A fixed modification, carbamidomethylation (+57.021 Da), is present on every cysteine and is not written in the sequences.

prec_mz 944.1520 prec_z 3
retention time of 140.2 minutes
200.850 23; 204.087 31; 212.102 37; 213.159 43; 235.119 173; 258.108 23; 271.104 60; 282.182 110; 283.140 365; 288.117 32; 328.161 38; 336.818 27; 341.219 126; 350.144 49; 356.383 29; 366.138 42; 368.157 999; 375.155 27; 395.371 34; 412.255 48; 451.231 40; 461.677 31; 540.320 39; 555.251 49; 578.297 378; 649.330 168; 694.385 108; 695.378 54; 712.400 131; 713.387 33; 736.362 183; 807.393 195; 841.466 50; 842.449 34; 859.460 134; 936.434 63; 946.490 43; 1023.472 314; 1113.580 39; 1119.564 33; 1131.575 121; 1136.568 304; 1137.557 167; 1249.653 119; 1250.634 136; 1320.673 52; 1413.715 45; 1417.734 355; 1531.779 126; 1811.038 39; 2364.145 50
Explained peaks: NP internal = 212.102, b2 = 213.159, PH internal = 235.119, y2 = 271.104, PAI internal = 282.182, ANP internal = 283.140, SEA internal = 288.117, QAQ internal = 328.161, b3 = 341.219, y3-H2O = 350.144, y3 = 368.157, b4 = 412.255, PANPA internal = 451.231, b5 = 540.320, y5 = 578.297, y6 = 649.330, b7-H2O = 694.385, b7-NH3 = 695.378, b7 = 712.400, y7 = 736.362, y8 = 807.393, b8-H2O = 841.466, b8-NH3 = 842.449, b8 = 859.460, y9 = 936.434, b9 = 946.490, y10 = 1023.472, b11-H2O = 1113.580, b11 = 1131.575, y11 = 1136.568, y23-NH3 2+ = 1137.557, y12 = 1249.653, y13 = 1320.673, b14 = 1413.715, y14 = 1417.734, y15 = 1531.779
Proposed peptides:
1) VIQAQTAFSANPANPAILSEASAPIPHD (99%)
PTMs: none
Elemental formula: C125H196N34O41
Theoretical neutral mass: 2829.4297 Da
Precursor error: +1.6 ppm
Explained intensity: 90%
Source protein: Syntenin-1 (SDCBP, O00560)
Measured neutral mass: 2829.434 Da

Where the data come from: Sample species: Homo sapiens. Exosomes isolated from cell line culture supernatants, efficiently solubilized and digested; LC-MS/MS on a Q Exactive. The sample: strain: OVCAR5; material: exosomes from cell culture; health: epithelial ovarian cancer; method: Q Exactive LC-MS/MS. The fragments were produced by HCD.